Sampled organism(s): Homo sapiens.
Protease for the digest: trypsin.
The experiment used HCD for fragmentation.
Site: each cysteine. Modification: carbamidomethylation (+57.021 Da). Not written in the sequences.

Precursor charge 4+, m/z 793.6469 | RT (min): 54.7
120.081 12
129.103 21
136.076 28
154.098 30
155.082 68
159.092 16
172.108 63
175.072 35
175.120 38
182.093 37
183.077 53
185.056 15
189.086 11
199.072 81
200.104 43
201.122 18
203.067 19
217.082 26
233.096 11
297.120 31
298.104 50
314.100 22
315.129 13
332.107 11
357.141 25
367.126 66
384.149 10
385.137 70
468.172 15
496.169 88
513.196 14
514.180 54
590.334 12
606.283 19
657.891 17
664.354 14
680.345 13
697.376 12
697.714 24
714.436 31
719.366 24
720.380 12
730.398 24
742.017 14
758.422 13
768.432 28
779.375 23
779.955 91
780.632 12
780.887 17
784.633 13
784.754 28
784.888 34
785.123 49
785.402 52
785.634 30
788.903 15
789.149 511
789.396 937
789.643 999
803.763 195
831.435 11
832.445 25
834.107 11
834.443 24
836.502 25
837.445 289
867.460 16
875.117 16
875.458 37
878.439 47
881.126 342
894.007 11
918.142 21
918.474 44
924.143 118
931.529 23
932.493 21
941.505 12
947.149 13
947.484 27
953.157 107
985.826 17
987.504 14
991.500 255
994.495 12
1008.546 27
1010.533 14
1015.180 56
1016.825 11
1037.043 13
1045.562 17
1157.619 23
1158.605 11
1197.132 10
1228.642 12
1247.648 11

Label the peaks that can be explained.
175.120 = y1, 606.283 = y4, 719.366 = y5, 832.445 = y6, 931.529 = y7, 1157.619 = y9, 1228.642 = y10, 867.460 = y13++, 664.354 = y15+++, 1045.562 = y16++, 697.376 = y16+++, 730.398 = y17+++, 784.754 = y18+++, 803.763 = y19+++, 837.445 = y20+++, 881.126 = y21+++, 924.143 = y22+++, 953.157 = y23+++, 991.500 = y24+++, 1015.180 = y25+++, 200.104 = b2, 315.129 = b3, 987.504 = y15-NH3++, 1037.043 = y16-NH3++, 182.093 = b2-H2O, 183.077 = b2-NH3, 297.120 = b3-H2O, 298.104 = b3-NH3, 384.149 = b4-H2O, 385.137 = b4-NH3, 513.196 = b5-H2O, 514.180 = b5-NH3, 172.108 = a2, 789.149 = precursor-H2O++++, 789.396 = precursor-NH3++++, 175.072 = DS-CO internal, 185.056 = DS-H2O internal, 189.086 = SE-CO internal, 199.072 = SE-H2O internal, 201.122 = VT internal, 203.067 = DS internal, 217.082 = SE internal, 233.096 = MT internal, 136.076 = imm(Y), 159.092 = imm(W), 697.714 = y16+++ isotope, 789.643 = precursor-NH3++++ isotope

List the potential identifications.
- QADSEMTGYVVTRWYRAPEVILNWMR: 99%

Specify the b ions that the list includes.
b2 and b3.

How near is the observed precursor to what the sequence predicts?
We calculate m/z 793.6430, so the error is +4.9 ppm.

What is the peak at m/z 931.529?
m/z 931.529 is identified as y7, representing the last 7 residues (VILNWMR), charge 1+.

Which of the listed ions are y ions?
y1, y4, y5, y6, y7, y9, y10, y13, y15, y16, y17, y18, y19, y20, y21, y22, y23, y24 and y25.